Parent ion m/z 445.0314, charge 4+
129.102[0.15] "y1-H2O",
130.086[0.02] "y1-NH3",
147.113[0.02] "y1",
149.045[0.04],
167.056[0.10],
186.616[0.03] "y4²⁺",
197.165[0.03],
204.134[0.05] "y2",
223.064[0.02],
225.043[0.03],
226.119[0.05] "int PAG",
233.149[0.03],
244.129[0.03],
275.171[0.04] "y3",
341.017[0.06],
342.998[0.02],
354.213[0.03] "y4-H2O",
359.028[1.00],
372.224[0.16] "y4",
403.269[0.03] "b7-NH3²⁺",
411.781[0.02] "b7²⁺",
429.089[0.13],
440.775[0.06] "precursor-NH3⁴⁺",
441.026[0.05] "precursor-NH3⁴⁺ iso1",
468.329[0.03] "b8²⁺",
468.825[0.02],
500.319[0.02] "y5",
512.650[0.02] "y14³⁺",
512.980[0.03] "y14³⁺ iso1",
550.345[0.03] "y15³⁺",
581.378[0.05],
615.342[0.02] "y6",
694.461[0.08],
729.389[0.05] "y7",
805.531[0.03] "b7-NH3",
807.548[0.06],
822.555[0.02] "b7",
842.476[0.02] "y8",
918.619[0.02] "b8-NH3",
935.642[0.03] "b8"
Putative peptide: KITRPLLLLNDKPAGK (confident)
Mods: none

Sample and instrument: Derived from Homo sapiens. Digested with trypsin. The peptide ions were fragmented by HCD.